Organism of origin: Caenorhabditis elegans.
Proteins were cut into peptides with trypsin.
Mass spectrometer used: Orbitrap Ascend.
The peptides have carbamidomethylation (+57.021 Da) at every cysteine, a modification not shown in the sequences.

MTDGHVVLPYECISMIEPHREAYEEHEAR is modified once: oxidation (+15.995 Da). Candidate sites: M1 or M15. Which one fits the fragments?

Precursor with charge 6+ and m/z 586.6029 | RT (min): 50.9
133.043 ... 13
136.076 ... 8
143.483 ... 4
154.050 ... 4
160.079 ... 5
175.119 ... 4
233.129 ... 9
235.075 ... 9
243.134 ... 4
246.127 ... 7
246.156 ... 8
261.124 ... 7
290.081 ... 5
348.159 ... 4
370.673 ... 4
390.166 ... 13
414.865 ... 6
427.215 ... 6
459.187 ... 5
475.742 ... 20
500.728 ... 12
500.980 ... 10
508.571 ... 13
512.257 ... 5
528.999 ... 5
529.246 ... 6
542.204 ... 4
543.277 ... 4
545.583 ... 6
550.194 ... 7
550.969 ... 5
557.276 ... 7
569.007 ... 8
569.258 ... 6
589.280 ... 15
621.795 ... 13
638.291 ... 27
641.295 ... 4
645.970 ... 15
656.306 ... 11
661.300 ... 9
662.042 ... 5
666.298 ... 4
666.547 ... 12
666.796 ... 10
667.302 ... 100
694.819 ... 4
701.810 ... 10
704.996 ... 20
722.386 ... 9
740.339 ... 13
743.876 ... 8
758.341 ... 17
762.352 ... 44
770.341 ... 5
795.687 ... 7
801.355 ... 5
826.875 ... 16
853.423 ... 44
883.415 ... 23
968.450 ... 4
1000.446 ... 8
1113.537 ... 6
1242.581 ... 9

Localized to M15: MTDGHVVLPYECISM(+15.99)IEPHREAYEEHEAR. Evidence: y15^3 at 638.291, y16^3 at 667.302 and b8 at 853.423. Fits M15. Does not fit M1.

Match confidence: almost certain, 99%
Interpreted peaks:
133.043 immonium C(cam)
136.076 immonium Y
175.119 y1
233.129 int. PY-28
235.075 int. SM(+15.99)
243.134 int. IE
246.156 y2
261.124 int. PY
290.081 int. EC
348.159 int. ISM(+15.99)
370.673 b7^2
390.166 int. PYE
427.215 b8^2
475.742 b9^2
508.571 y12^3
512.257 y4
542.204 b5
550.194 int. PYEC
557.276 b10^2
589.280 y14^3
621.795 b11^2
638.291 y15^3
641.295 y5
667.302 y16^3
701.810 b12^2
704.996 y17^3
740.339 b7
762.352 y12^2
770.341 y6
801.355 y19^3
826.875 y13^2
853.423 b8
883.415 y14^2
968.450 y16-64^2
1000.446 y16^2
1113.537 b10
1242.581 b11